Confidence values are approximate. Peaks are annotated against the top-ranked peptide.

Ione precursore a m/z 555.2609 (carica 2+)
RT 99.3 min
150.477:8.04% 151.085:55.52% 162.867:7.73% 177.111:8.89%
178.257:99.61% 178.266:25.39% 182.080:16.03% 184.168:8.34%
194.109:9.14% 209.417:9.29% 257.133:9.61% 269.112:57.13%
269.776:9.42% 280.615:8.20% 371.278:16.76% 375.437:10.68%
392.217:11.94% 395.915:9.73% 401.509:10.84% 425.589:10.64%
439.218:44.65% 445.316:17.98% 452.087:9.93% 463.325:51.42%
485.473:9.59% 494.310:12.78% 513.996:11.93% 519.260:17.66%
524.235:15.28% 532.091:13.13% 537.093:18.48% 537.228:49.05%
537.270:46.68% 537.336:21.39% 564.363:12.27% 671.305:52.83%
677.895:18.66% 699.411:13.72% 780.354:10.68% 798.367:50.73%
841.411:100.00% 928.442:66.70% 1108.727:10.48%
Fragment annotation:
182.080 → y1 +Y
269.112 → y2 +S
439.218 → y4 +GI
798.367 → y7 +PDF
524.235 → b5
671.305 → b6 +F
841.411 → b8 +GI
928.442 → b9 +S
780.354 → y7-H2O
Hits: {"[Gln->pyro-Glu]-QSLPDFGISY": "99%"}
PTMs: cyclisation to pyroglutamate on the N-terminus
Precursor mass error: -0.4 ppm
Matched intensity: 38%
Source protein: Fermitin family homolog 3 (FERMT3, Q86UX7)
Measured neutral mass: 1108.507 Da
Order taken from the database: Q1-L3, P4-D5, G7-I8

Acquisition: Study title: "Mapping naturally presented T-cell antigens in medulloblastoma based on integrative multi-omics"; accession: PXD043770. The sample was sourced from Homo sapiens. Recorded for this sample: material: brain tumor tissue; clinical group: medulloblastoma; extract: HLA class I immunoprecipitation (W6/32). The workflow contained no protease digestion step. Acquisition details: instrument Orbitrap Fusion Lumos, fragmentation CID.